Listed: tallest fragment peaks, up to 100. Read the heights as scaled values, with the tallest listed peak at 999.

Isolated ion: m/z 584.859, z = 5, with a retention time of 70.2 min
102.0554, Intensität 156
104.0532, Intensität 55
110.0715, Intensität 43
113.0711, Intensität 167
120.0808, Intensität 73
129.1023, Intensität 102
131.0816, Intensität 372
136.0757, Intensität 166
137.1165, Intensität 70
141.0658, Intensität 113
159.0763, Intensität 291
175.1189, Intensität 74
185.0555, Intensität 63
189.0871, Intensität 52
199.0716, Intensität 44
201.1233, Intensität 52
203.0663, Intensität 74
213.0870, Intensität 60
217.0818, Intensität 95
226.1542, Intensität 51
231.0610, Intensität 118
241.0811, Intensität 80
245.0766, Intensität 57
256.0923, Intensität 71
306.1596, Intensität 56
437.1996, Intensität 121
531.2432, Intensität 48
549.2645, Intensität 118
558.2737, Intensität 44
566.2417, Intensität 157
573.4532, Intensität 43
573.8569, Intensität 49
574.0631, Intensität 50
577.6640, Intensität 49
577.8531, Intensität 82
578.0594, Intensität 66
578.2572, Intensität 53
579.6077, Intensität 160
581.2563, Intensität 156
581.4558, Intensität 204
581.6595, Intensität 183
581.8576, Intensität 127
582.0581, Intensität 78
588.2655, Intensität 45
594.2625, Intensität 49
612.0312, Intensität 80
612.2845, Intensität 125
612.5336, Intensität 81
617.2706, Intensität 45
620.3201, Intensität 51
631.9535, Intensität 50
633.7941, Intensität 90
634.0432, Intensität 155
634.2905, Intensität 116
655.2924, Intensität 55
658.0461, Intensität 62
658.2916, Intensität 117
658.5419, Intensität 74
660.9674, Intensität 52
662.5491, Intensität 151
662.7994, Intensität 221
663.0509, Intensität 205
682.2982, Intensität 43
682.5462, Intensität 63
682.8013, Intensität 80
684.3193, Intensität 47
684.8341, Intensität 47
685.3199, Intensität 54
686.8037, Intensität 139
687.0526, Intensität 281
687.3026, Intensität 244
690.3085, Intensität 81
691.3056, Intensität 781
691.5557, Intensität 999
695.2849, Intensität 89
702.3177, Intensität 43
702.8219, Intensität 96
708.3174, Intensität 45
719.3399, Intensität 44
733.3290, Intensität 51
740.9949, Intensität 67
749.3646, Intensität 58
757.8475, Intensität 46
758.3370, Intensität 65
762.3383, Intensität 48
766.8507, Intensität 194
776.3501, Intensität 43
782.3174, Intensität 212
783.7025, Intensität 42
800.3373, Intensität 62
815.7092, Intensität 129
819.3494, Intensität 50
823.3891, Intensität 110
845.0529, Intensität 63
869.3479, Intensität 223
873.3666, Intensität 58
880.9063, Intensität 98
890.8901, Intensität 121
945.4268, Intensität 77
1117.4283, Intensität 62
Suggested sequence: GTDDSPKDSQEDLQERHLSSEEMMR
Posterior probability: 99%
Close rivals: none
PTMs: none
Backbone bonds with an ion: 16 of 24
Precursor neutral mass: 2919.259 Da
Ions assigned:
y1	175.1189
y2	306.1596
y3	437.1996
y4	566.2417
y5	695.2849
y6	782.3174
y7	869.3479
y11++	702.8219
y12++	766.8507
y13++	823.3891
y13+++	549.2645
y14++	880.9063
y15++	945.4268
y17+++	702.3177
y20+++	815.7092
y24^5	573.4532
b2	159.0763
y12-H2O++	757.8475
y12-NH3++	758.3370
b2-H2O	141.0658
b3-H2O	256.0923
a2	131.0816
prec-H2O^5	581.2563
prec-NH3^5	581.4558
int(PKDSQE)	685.3199
imm. E	102.0554
imm. M	104.0532
imm. H	110.0715
prec-NH3^5 iso1	581.6595
prec-NH3^5 iso2	581.8576
prec-NH3^5 iso3	582.0581

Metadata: Sample: Homo sapiens. The peptides result from digestion with trypsin. Fragment ions were generated by HCD.